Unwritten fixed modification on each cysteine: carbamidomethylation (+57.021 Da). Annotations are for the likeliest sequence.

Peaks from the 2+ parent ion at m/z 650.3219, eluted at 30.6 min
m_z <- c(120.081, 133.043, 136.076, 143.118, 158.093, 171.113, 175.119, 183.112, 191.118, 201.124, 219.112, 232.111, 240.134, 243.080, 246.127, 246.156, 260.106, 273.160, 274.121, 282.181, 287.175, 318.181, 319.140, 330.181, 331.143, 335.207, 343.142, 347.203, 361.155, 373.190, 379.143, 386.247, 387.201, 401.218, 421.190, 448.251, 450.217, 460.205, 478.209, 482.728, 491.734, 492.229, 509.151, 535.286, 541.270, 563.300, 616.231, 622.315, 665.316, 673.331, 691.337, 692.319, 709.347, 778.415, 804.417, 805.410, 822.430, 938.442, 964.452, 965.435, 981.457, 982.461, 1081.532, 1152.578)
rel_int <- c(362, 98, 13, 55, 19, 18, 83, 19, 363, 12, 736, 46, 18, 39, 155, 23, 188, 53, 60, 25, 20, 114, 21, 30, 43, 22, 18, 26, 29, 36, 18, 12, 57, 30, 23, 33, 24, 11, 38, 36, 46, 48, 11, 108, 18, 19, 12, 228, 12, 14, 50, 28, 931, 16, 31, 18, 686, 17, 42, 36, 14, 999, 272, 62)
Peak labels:
175.119: y1
246.156: y2
347.203: y3
448.251: y4
535.286: y5
622.315: y6
709.347: y7
822.430: y8
982.461: y9
491.734: y9(2+)
1081.532: y10
541.270: y10(2+)
219.112: b2
318.181: b3
478.209: b4
158.093: y1-17
691.337: y7-18
692.319: y7-17
804.417: y8-18
805.410: y8-17
964.452: y9-18
965.435: y9-17
482.728: y9-18(2+)
460.205: b4-18
191.118: a2
450.217: a4
143.118: internal-AV-28
171.113: internal-AV
183.112: internal-LS-18
201.124: internal-LS
232.111: internal-VC-28
246.127: internal-CL-28
260.106: internal-VC
274.121: internal-CL
331.143: internal-AVC
343.142: internal-CLS-18
361.155: internal-CLS
373.190: internal-VCL
120.081: imm F
133.043: imm C(cam)
ID: FAVCLSSSTTAR
How sure: 0.99
Modifications: only the fixed ones
Molecular formula: C54H90N16O19S
Error: +0.3 ppm
Explained intensity: 91%
Cleavages seen: 10 of 11
Protein match: Basic 7S globulin-like (OLEA9_A000462, A0A8S0VLB5)
Protein positions: 202-213
Precursor neutral mass: 1298.629 Da

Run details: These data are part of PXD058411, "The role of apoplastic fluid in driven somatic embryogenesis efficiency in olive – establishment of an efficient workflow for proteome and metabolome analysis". Organism: Olea europaea subsp. europaea. The study develops a workflow to analyse proteins and metabolites secreted by olive embryogenic cultures into their liquid conditioned medium, to explore factors affecting somatic embryogenesis competence. Secreted proteins were concentrated by lyophilization, precipitated, and identified by LC-MS/MS, while metabolites were profiled by NMR against fresh control medium. Conditioned medium centrifuged, filtered (0.45/0.22 µm), lyophilized, TCA/acetone precipitated (or loaded directly), S-Trap trypsin digestion, C18 StageTip cleanup; nanoLC on 50 cm C18, 90 min gradient, Orbitrap Exploris 240 positive DDA top20 HCD. Proteins were proteolysed with trypsin. Tandem mass spectra were obtained on Orbitrap Exploris 240.